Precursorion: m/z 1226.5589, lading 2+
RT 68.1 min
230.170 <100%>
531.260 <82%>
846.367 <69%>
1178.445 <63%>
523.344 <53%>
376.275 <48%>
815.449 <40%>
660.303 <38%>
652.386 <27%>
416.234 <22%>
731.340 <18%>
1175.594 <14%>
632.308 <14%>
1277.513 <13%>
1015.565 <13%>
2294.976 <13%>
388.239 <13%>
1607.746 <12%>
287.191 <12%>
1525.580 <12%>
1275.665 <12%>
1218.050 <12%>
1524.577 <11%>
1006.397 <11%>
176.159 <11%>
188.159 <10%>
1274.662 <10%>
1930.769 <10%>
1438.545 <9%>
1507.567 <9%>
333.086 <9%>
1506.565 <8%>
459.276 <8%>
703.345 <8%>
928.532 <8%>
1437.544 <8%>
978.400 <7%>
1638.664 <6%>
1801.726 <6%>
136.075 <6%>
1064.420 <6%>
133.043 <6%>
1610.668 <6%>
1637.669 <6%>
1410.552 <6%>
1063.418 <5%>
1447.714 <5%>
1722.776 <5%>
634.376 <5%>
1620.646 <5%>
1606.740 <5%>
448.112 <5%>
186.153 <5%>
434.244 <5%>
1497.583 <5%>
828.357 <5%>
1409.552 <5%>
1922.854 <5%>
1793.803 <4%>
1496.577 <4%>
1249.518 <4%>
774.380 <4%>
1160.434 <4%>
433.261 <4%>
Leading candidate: (+229.16)-GEDEADC(+57.02)GDVC(+57.02)SIYEFK(+229.16)
Certainty: near certain, 99%
Elemental formula: C98[13C]8H160N22[15N]2O38S2
Monoisotopic mass: 2451.0976 Da
Precursor error: +2.3 ppm
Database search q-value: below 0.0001
Measured neutral mass: 2451.103 Da
Assignments:
133.04,Imm-C(cam)
136.08,Imm-Y
230.17,whole tag
287.19,b1
333.09,int. DC(+57.02)G
376.28,y1
388.24,a2
416.23,b2
448.11,int. DC(+57.02)GD
523.34,y2
531.26,b3
632.31,a4
634.38,y3-H2O
652.39,y3
660.30,b4
703.35,a5
731.34,b5
815.45,y4
828.36,b6-H2O
846.37,b6
928.53,y5
978.40,a7
1006.40,b7
1015.57,y6
1063.42,b8
1064.42,b8 isotope
1160.43,b9-H2O
1175.59,y7
1178.45,b9
1218.05,prec-NH3 2+
1249.52,a10
1274.66,y8
1275.67,y8 isotope
1277.51,b10
1409.55,a11
1410.55,a11 isotope
1437.54,b11
1438.55,b11 isotope
1496.58,a12
1497.58,a12 isotope
1506.57,b12-H2O
1507.57,b12-H2O isotope
1524.58,b12
1525.58,b12 isotope
1606.74,y11
1637.67,b13
1638.66,b13 isotope

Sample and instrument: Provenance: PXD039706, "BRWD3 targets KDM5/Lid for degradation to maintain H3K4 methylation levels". The sample is from Drosophila melanogaster. Conditions of this sample: material: embryos; time: 18-24 h after egg laying; extract: anti-HA immunoprecipitation; mixed conditions: BRWD3-HA IP and Oregon-R control IP, 3 replicates each. Enzyme: trypsin. The spectra come from Orbitrap Fusion, and fragmentation was by HCD.